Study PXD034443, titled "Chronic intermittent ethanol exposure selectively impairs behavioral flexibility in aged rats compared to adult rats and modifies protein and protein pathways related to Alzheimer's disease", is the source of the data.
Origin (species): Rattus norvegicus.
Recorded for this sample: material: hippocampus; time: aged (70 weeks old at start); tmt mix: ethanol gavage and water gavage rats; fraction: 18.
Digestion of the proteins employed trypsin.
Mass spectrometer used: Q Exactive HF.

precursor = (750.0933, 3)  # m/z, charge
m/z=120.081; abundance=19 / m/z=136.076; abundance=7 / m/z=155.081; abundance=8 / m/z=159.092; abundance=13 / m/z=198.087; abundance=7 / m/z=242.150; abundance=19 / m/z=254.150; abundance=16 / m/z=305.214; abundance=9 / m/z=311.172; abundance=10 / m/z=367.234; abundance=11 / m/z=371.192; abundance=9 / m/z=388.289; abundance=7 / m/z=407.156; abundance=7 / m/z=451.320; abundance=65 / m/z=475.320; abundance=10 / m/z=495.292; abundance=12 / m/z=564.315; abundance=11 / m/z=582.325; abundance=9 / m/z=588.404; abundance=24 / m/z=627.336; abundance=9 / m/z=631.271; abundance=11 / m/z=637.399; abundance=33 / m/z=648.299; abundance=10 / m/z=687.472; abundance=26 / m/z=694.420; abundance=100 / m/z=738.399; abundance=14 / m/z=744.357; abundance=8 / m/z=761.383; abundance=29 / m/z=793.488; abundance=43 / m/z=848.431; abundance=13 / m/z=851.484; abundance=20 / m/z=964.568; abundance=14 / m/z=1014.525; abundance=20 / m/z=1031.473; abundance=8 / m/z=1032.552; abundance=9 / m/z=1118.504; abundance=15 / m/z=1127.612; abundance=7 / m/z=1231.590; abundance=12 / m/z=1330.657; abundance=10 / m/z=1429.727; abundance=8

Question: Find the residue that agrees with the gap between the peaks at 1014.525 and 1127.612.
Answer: Observed difference: 113.087. Matching residue: leucine or isoleucine (L/I). Residue mass: 113.084.

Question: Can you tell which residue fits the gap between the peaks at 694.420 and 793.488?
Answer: The match is valine (V): gap 99.068, residue mass 99.068.

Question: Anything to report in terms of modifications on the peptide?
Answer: Yes. Modification(s): a TMTpro tag on K17.

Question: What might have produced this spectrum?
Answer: LQEYNIPGVIQSLVGWK[TMTpro] (99%)

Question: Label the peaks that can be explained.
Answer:
451.320  y1
637.399  y2
694.420  y3
793.488  y4
242.150  b2
371.192  b3
648.299  b5
761.383  b6
1014.525  b9
1127.612  b10
631.271  b5-NH3
744.357  b6-NH3
155.081  internal PG
254.150  internal PGV
367.234  internal IPGV
407.156  internal EYN
495.292  internal PGVIQ
582.325  internal PGVIQS
136.076  imm. Y
159.092  imm. W
305.214  cleaved tag

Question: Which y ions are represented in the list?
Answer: y1, y2, y3 and y4.

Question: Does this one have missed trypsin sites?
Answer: It has none.